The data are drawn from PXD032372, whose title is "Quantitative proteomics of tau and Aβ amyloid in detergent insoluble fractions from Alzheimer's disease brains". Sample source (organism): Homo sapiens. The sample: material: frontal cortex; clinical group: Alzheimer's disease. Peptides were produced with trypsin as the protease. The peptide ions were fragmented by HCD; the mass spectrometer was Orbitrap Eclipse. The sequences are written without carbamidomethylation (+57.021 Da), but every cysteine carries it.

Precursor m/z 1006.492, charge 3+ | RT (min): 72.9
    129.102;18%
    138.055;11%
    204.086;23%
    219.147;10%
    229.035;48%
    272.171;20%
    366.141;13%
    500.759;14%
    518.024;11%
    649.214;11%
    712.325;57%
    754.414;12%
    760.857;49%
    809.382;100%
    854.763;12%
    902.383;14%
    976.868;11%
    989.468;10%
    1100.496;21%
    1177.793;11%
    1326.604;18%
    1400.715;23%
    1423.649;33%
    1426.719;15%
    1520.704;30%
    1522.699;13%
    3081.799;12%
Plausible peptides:
1. KAPQSLEVM[Oxidation]AIESPPPPEPTPADCQSPK: 0.90
Modifications: oxidation on M9
Bond coverage: 7 of 27
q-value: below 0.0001
Protein's organism: Homo sapiens
Fragment ions: 129.102: y1-H2O, 500.759: b9^2, 712.325: y13^2, 754.414: b7, 760.857: y14^2, 809.382: y15^2, 1100.496: y10, 1326.604: y12, 1400.715: b13, 1423.649: y13, 1520.704: y14